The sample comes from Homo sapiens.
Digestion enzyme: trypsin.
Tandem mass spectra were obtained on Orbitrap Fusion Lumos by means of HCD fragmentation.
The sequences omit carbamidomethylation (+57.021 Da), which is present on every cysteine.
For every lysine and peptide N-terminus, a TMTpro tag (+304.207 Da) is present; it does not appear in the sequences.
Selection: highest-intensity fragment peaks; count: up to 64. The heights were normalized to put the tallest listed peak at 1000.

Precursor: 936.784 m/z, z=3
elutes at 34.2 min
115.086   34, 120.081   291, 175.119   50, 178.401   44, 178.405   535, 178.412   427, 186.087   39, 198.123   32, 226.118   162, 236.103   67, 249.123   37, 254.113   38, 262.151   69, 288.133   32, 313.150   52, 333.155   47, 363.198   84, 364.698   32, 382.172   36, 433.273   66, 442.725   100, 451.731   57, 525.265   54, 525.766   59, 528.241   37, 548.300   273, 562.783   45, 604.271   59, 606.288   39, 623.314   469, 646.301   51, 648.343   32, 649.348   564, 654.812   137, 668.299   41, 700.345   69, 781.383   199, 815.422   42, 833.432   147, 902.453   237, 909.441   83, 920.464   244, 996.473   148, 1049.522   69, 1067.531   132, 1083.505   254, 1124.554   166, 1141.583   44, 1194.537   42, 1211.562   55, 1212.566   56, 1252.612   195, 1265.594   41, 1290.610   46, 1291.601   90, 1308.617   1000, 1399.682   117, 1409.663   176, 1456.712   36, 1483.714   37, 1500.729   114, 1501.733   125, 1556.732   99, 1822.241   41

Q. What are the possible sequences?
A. QDTPSSFGQFTPQSSQGTPYTSR
Est. probability: 99%

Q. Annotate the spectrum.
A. 175.119 is y1, 262.151 is y2, 363.198 is y3, 623.314 is y5, 781.383 is y7, 909.441 is y8, 996.473 is y9, 1083.505 is y10, 1211.562 is y11, 606.288 is y11 2+, 1308.617 is y12, 654.812 is y12 2+, 1409.663 is y13, 1556.732 is y14, 433.273 is b1, 548.300 is b2, 649.348 is b3, 833.432 is b5, 920.464 is b6, 1067.531 is b7, 1124.554 is b8, 1252.612 is b9, 1399.682 is b10, 1500.729 is b11, 1194.537 is y11-NH3, 1290.610 is y12-H2O, 1291.601 is y12-NH3, 646.301 is y12-NH3 2+, 815.422 is b5-H2O, 902.453 is b6-H2O, 1049.522 is b7-H2O, 1483.714 is b11-NH3, 186.087 is int(GQ), 198.123 is int(PQ-CO), 226.118 is int(PQ), 249.123 is int(FT), 313.150 is int(PQS), 333.155 is int(FGQ), 528.241 is int(PQSSQ), 604.271 is int(PSSFGQ), 120.081 is Imm-F, 1212.566 is y11 isotope, 1501.733 is b11 isotope